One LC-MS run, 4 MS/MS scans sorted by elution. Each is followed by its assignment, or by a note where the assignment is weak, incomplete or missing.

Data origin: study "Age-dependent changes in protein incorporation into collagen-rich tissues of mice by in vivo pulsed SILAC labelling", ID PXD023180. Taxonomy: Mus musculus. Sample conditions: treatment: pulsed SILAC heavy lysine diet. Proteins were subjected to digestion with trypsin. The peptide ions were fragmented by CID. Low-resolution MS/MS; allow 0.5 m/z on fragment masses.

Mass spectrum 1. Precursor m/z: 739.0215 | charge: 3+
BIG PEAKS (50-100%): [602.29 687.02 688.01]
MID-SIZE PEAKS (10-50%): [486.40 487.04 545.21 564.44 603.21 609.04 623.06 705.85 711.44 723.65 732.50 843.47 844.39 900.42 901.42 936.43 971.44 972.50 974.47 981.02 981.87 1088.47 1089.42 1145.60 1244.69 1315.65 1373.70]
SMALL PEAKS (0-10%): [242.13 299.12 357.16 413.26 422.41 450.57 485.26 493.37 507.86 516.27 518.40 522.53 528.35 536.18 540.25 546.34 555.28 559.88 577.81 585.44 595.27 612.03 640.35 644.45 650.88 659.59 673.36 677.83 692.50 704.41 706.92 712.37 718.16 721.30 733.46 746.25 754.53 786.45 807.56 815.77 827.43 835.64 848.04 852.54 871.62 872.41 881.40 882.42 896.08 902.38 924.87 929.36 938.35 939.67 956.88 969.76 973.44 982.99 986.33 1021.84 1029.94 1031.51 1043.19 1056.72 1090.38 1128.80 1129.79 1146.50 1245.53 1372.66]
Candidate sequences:
  GGP[Oxidation]GSRGFP[Oxidation]GADGVAGP[Oxidation]KGPSGER (prob. 0.60)
  anything else (prob. 0.40)
Labelled peaks: 602.29 y_6; 687.02 b_16 2+; 900.42 y_9; 603.21 y_6 13C; 843.47 y_8; 971.44 y_10; 545.21 y_5; 1088.47 b_12; 564.44 y_12 2+ or b_13-H2O 2+; 972.50 y_10 13C; 1089.42 b_12 13C; 901.42 y_9 13C; 1315.65 b_15; 1244.69 b_14; 732.50 b_8; 486.40 y_10 2+; 1145.60 b_13; 623.06 b_14 2+; 1372.66 b_16; 1146.50 b_13 13C; 546.34 y_5 13C; 733.46 b_8 13C; 1245.53 b_14 13C

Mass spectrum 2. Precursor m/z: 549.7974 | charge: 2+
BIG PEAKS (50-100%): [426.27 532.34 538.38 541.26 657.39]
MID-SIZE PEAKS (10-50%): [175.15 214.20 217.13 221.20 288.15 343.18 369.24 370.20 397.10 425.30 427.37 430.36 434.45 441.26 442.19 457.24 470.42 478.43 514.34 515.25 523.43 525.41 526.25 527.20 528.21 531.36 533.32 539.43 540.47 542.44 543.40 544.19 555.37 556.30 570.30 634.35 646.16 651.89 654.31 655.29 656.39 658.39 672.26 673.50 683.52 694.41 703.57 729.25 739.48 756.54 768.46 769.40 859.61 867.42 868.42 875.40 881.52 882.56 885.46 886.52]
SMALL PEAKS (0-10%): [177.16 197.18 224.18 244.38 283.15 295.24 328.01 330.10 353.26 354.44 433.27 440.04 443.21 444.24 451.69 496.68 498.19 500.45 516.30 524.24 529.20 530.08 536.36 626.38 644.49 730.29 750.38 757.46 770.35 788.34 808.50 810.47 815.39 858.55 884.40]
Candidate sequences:
  VNEVSQFAAK[Label:13C(6)] (prob. 0.99)
Formula: C42[13C]6H77N13O16
Intensity explained: 25%
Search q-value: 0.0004
Protein: Spectrin alpha chain, non-erythrocytic 1 (Sptan1, P16546)
Protein positions: 205-214
Labelled peaks: 657.39 y_6; 885.46 y_8; 442.19 b_4 or y_4; 658.39 y_6 13C; 540.47 precursor-H2O 2+; 425.30 b_4-NH3 or y_4-NH3; 756.54 y_7; 343.18 b_3; 214.20 b_2; 570.30 y_5; 886.52 y_8 13C; 875.40 b_8; 757.46 y_7 13C; 197.18 b_2-NH3; 295.24 y_3; 224.18 y_2

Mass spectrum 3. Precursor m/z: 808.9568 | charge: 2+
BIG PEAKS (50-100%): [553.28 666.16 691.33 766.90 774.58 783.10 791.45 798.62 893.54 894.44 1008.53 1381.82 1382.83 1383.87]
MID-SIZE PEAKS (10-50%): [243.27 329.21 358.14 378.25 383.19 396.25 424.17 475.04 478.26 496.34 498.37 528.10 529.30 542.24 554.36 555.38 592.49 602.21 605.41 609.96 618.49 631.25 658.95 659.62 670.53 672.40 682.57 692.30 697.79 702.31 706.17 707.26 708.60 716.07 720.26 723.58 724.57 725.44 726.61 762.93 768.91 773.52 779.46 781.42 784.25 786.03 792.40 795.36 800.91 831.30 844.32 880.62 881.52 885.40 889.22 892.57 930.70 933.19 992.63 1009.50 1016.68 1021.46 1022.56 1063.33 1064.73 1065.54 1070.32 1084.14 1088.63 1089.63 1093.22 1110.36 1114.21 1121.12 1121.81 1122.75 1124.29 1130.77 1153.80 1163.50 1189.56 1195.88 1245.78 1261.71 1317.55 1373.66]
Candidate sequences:
  TK[Label:13C(6)]PYIQVDIGGGQTK[Label:13C(6)] (prob. 0.99)
Formula: C59[13C]12H117N19O23
Intensity explained: 25%
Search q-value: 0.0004
Protein: Endoplasmic reticulum chaperone BiP (Hspa5, P20029)
Protein positions: 125-139
Labelled peaks: 1381.82 y_13; 1382.83 y_13 13C; 1008.53 y_10; 666.16 y_7; 691.33 y_13 2+; 553.28 y_6; 880.62 y_9; 781.42 y_8; 1064.73 b_9; 496.34 y_5 or b_4; 1009.50 y_10 13C; 881.52 y_9 13C; 1121.81 y_11 or b_10; 592.49 b_5-NH3; 554.36 y_6 13C; 478.26 b_4-H2O or y_5-H2O

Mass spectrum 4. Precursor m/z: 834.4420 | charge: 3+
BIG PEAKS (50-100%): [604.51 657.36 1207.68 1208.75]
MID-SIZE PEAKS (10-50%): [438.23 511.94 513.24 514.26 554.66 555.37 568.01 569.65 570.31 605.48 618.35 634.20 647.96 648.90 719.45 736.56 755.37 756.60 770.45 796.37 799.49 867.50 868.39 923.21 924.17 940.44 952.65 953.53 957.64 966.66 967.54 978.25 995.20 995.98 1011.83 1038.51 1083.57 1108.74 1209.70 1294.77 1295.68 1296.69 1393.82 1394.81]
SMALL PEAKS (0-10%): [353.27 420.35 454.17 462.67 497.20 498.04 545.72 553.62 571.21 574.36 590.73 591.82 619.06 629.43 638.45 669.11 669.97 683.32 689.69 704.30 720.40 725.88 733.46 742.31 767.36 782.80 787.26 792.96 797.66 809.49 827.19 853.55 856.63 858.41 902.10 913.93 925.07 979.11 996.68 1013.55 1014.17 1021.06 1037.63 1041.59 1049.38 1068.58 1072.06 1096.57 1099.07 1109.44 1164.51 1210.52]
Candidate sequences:
  GERGLP[Oxidation]GIAGALGEP[Oxidation]GPLGISGPP[Oxidation]GAR (prob. 0.70)
  anything else (prob. 0.30)
Labelled peaks: 604.51 y_13 2+; 1207.68 y_13; 1208.75 y_13 13C; 657.36 y_7; 647.96 b_14 2+; 1294.77 b_14; 1295.68 b_14 13C; 513.24 y_5 or b_5; 923.21 b_20 2+; 570.31 y_6; 995.20 y_22 2+ or b_22 2+; 1108.74 b_12; 957.64 b_21-H2O 2+; 966.66 b_21 2+; 1393.82 y_15; 770.45 y_8; 796.37 b_8; 867.50 b_9; 940.44 y_10; 1394.81 y_15 13C; 1037.63 y_11; 853.55 y_19 2+; 571.21 y_6 13C; 704.30 b_15 2+; 669.11 y_14 2+; 683.32 b_7; 574.36 b_13-H2O 2+